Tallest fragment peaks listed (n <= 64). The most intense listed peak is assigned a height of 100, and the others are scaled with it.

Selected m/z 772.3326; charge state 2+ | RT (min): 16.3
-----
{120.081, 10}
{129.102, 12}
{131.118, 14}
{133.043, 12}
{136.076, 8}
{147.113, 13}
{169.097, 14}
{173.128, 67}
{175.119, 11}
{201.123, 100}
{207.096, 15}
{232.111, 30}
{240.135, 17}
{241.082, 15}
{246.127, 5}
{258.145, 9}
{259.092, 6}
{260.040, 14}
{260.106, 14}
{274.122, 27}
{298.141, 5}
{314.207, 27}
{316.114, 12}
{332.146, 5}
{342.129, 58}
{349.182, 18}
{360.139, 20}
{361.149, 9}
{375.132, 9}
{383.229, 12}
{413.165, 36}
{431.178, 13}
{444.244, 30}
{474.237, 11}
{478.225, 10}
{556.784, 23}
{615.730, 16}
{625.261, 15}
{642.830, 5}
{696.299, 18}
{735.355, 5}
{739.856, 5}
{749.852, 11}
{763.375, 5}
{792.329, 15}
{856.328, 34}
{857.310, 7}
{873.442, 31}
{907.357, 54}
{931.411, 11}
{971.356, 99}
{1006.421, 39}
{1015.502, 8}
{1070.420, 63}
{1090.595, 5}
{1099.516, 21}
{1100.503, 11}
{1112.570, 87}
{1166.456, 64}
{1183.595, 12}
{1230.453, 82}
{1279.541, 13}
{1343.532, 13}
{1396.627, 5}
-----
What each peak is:
175.119  y1 +R
349.182  y3 +SS
478.225  y4 +E
625.261  y5 +M(+15.99)
696.299  y6 +A
856.328  y7 +C(+57.02)
971.356  y8 +D
1070.420  y9 +V
1230.453  y10 +C(+57.02)
615.730  y10 2+
1343.532  y11 +I
201.123  b2 +SL
314.207  b3 +I
474.237  b4 +C(+57.02)
792.329  y7-CH4SO
907.357  y8-CH4SO
1006.421  y9-CH4SO
1166.456  y10-CH4SO
1279.541  y11-CH4SO
173.128  a2
375.132  internal C(+57.02)VD
133.043  Imm-C(cam)
Suggested sequence: SLIC(+57.02)VDC(+57.02)AM(+15.99)ESSR (99%)
Modifications: carbamidomethylation on C4, carbamidomethylation on C7 and oxidation on M9
Molecular formula: C59H102N18O24S3
Monoisotopic mass: 1542.6477 Da
Matched intensity: 54%
Bonds covered: 10 of 12
Source protein: Ubl carboxyl-terminal hydrolase 18 (USP18, Q9UMW8)
Residues: 175-187
Specificity: one end was not made by the enzyme
Residues the ladder does not order: S1-L2

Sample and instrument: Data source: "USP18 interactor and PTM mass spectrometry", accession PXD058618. The sample derives from Homo sapiens. Sample conditions: strain: HEK293T; material: cells (immunoprecipitate gel band); extract: anti-FLAG immunoprecipitation. Digest: trypsin. Mass spectrometer: Q Exactive HF. Fragmentation method: HCD.